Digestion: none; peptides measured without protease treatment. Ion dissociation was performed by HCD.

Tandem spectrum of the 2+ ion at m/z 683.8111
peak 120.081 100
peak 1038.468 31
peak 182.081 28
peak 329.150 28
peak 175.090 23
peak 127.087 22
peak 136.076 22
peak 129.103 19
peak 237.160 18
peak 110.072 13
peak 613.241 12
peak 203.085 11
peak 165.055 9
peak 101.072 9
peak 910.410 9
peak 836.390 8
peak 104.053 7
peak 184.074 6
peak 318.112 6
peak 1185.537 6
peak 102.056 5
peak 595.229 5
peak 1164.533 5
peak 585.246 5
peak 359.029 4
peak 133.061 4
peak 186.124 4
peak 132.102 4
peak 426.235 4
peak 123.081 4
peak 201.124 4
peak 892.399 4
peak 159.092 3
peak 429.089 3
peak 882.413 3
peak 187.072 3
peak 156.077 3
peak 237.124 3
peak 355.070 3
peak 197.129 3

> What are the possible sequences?
AMDASHPSLQFY - near certain, 99%

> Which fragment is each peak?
[(182.081, "y1"), (329.150, "y2"), (1164.533, "y10"), (203.085, "b2"), (318.112, "b3"), (613.241, "b6"), (910.410, "b9"), (1038.468, "b10"), (1185.537, "b11"), (595.229, "b6-H2O"), (892.399, "b9-H2O"), (175.090, "a2"), (585.246, "a6"), (882.413, "a9"), (187.072, "internal DA"), (201.124, "internal SL"), (426.235, "internal PSLQ"), (101.072, "imm. Q"), (104.053, "imm. M"), (110.072, "imm. H"), (120.081, "imm. F"), (136.076, "imm. Y")]